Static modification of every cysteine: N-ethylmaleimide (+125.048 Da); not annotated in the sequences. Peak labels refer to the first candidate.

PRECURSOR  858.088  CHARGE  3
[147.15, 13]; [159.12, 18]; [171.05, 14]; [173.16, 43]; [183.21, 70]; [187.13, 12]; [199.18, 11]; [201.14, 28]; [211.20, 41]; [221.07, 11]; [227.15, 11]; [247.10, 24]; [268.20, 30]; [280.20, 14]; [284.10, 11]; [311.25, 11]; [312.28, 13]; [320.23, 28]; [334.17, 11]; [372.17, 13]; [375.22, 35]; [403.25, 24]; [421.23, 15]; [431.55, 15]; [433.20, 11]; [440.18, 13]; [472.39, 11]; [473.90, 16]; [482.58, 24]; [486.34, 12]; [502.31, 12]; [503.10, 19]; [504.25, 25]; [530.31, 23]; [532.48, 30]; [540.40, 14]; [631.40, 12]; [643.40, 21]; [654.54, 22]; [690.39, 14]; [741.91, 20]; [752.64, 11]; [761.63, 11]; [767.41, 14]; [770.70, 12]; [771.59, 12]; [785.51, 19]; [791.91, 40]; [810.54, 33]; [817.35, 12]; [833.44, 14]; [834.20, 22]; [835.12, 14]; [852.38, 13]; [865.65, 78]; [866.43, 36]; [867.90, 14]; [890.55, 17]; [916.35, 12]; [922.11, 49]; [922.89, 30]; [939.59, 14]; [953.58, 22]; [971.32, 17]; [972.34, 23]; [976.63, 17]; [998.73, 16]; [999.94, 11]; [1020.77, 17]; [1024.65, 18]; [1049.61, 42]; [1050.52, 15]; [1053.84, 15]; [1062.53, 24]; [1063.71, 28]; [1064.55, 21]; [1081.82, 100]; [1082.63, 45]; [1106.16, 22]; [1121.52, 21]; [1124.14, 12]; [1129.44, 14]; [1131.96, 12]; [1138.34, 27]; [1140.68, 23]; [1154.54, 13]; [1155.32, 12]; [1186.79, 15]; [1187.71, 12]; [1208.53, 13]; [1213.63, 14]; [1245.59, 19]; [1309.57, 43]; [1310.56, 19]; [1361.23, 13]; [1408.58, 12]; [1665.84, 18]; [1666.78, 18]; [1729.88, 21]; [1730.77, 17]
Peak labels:
y1: 147.15
imm(W): 159.12
a2: 173.16
b2-H2O: 183.21
b2: 201.14
b3-H2O: 280.20
y2: 375.22
y3: 504.25
y7^2: 540.40
b6: 631.40
y4: 690.39
y12^2: 817.35
p-H2O^3: 852.38
y13^2: 865.65
y14^2: 922.11
y7-NH3: 1062.53
y17^2: 1081.82
y18^2: 1138.34
y19^2: 1186.79
y8: 1208.53
b20^2: 1213.63
y9: 1309.57
y9 M+1: 1310.56
y10: 1408.58
y13: 1729.88
y13 M+1: 1730.77
Candidate sequences:
1) VTPLGYVLPSHVTEEM[Oxidation]LWECK (99%)
Modified residues: oxidation on M16
Molecular formula: C117H178N26O35S2
Calculated mass: 2571.2389 Da
Intensity explained: 35%
Cleavages seen: 15 of 20
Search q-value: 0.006
Measured neutral mass: 2571.242 Da
Stretches of unproven order: V1-T2, G5-Y6, S10-H11, E15-L17

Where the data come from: The study covers Homo sapiens and Mus musculus. Sample details: extract: in-gel tryptic digest. The sample was digested using trypsin. Mass spectrometer Orbitrap Fusion Lumos, fragmentation HCD. Fragment tolerance: 0.5 m/z.